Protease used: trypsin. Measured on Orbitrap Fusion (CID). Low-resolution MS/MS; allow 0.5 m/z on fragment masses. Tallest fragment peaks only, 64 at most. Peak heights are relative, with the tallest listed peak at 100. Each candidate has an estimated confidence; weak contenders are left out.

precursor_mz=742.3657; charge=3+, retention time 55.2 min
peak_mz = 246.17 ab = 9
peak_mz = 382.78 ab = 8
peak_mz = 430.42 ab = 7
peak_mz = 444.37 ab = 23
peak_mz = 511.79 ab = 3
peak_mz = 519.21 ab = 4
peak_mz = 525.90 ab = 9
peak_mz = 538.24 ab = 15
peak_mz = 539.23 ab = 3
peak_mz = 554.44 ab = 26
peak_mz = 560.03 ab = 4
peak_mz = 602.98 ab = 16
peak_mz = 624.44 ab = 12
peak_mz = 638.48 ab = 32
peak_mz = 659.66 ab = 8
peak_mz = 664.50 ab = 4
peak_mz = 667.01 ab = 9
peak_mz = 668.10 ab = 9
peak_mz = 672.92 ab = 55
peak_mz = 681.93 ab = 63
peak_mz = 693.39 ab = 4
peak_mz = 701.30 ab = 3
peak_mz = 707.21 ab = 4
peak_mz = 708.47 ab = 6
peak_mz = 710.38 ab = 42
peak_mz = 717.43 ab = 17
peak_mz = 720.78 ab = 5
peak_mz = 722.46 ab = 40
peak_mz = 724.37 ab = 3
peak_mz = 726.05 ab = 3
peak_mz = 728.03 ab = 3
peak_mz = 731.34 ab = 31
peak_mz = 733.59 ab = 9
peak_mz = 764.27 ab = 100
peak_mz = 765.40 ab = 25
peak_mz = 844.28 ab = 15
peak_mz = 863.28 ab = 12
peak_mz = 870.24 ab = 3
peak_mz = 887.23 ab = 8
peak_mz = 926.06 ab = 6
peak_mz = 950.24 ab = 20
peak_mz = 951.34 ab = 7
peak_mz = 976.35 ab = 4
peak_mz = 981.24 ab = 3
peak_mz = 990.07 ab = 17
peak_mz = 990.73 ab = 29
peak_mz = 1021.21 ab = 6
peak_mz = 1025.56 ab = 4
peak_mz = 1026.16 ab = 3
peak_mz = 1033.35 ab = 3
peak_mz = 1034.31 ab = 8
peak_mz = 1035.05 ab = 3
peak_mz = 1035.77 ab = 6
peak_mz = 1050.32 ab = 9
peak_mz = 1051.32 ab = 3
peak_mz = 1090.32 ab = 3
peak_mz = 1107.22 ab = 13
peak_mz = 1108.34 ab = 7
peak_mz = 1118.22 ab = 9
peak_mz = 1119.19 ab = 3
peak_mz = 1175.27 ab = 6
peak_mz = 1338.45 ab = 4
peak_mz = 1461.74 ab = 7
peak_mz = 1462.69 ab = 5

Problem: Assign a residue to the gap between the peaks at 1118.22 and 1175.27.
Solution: Difference 57.05, in line with glycine (G) (residue mass 57.02).

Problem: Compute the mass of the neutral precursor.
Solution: M = (m/z − 1.00728) × 3 = 2224.075 Da.

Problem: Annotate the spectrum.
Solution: {"y2 +AR": 246.17, "y4 +YE": 538.24, "y5 +E": 667.01, "y6 +P": 764.27, "y6^2+": 382.78, "y7 +V": 863.28, "y8 +S": 950.24, "y9 +A": 1021.21, "y10 +P": 1118.22, "y11 +G": 1175.27, "y12 +Y": 1338.45, "b4": 701.30, "b6 +GE": 887.23, "b6^2+": 444.37, "b7 +Y": 1050.32, "b7^2+": 525.90, "b8 +G": 1107.22, "b8^2+": 554.44, "b9^2+ +P": 602.98, "b10^2+ +A": 638.48, "b11^2+ +S": 681.93, "b12 +V": 1461.74, "b12^2+": 731.34, "b14^2+ +PE": 844.28, "b15^2+ +Y": 926.06, "b16^2+ +E": 990.73, "b6-NH3": 870.24, "b7-NH3": 1033.35, "b8-NH3": 1090.32, "b11-H2O^2+": 672.92, "b12-H2O^2+": 722.46, "b16-H2O^2+": 981.24, "y4 isotope": 539.23, "y6 isotope": 765.40, "y8 isotope": 951.34, "b7 isotope": 1051.32, "b8 isotope": 1108.34, "y10 isotope": 1119.19, "b12 isotope": 1462.69}

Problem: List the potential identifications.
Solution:
  [+229.1629]-RPMSGEYGPASVPEYEAR (confidence 0.99)

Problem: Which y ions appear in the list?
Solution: y2, y4, y5, y6, y7, y8, y9, y10, y11 and y12.

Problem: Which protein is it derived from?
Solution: Soluble lamin-associated protein of 75 kDa (FAM169A, Q9Y6X4), residues 275 to 292.

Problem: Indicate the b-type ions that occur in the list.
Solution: b4, b6, b7, b8, b9, b10, b11, b12, b14, b15 and b16.